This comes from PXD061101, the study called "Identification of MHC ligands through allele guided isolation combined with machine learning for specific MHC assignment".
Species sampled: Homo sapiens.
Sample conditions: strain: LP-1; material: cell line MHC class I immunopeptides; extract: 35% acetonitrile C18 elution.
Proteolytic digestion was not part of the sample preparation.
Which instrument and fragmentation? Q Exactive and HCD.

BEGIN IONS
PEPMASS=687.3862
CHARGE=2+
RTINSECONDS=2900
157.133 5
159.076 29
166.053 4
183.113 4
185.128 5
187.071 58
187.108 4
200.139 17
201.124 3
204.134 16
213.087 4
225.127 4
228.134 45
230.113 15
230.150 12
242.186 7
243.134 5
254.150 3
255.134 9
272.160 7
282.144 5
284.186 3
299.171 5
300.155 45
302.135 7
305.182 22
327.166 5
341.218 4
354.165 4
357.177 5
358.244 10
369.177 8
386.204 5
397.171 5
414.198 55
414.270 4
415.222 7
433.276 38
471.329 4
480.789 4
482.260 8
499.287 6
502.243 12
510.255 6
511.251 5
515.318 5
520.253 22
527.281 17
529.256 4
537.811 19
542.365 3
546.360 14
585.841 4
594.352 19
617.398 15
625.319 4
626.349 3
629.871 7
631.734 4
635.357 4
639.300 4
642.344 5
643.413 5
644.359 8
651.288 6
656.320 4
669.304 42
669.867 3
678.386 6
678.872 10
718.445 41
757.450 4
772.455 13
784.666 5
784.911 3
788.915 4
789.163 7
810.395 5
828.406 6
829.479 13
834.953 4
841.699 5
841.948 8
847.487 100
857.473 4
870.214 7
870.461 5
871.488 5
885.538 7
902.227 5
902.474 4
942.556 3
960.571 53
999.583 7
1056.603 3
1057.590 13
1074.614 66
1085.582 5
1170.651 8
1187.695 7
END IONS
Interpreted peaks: 157.133: internal-AL-CO | 159.076: a2 | 185.128: internal-AL | 187.071: b2 | 187.108: y2-NH3 | 200.139: internal-LN-CO | 204.134: y2 | 228.134: internal-LN | 230.150: internal-KT | 242.186: internal-IK | 243.134: internal-IE | 272.160: a3 | 282.144: b3-H2O | 299.171: internal-ALN | 300.155: b3 | 302.135: internal-ETA | 305.182: y3 | 341.218: internal-LNI | 357.177: internal-NIE | 358.244: internal-KTK | 386.204: a4 | 397.171: b4-NH3 | 414.198: b4 | 414.270: internal-TAIK | 433.276: y4 | 471.329: internal-IKTK | 480.789: y9²⁺ | 499.287: a5 | 510.255: b5-NH3 | 527.281: b5 | 537.811: y10²⁺ | 546.360: y5 | 585.841: y11-NH3²⁺ | 594.352: y11²⁺ | 617.398: y6 | 629.871: y12²⁺ | 639.300: b6-NH3 | 656.320: b6 | 678.386: prec-H2O²⁺ | 678.872: prec-NH3²⁺ | 718.445: y7 | 810.395: b8-H2O | 828.406: b8 | 829.479: y8-H2O | 847.487: y8 | 942.556: y9-H2O | 960.571: y9 | 1056.603: y10-H2O | 1057.590: y10-NH3 | 1074.614: y10 | 1187.695: y11
Peptide candidates:
  DALNIETAIKTKG (prob. 99%)
Mods: none | Explained intensity: 73% | Precursor neutral mass: 1372.758 Da | Order not shown by the fragments: K12-G13